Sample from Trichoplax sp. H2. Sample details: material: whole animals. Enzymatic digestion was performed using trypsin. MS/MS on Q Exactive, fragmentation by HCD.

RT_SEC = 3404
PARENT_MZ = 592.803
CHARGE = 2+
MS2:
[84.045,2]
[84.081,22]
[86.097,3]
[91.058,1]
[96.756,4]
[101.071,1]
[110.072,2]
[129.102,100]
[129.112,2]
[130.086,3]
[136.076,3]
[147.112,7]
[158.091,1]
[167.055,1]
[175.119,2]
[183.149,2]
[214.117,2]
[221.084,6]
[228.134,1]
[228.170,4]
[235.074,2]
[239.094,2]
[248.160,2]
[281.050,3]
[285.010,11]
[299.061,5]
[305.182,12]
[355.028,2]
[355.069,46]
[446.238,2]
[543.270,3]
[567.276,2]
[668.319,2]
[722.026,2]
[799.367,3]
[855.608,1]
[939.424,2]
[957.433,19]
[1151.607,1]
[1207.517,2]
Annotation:
y1 +K 147.112
y2 +T 248.160
y3 +G 305.182
y5 +FD 567.276
y6 +T 668.319
y7 +M 799.367
y9 +GT 957.433
y10²⁺ +K 543.270
b2 +VK 228.170
y1-H2O 129.102
y1-NH3 130.086
y9-H2O 939.424
imm. K-NH3 84.081
Peptide call: VKGTMTFDGTK
P(correct): 99%
Also possible: n/a
Mods: none
Elemental formula: C51H85N13O17S
Monoisotopic mass: 1183.5907 Da
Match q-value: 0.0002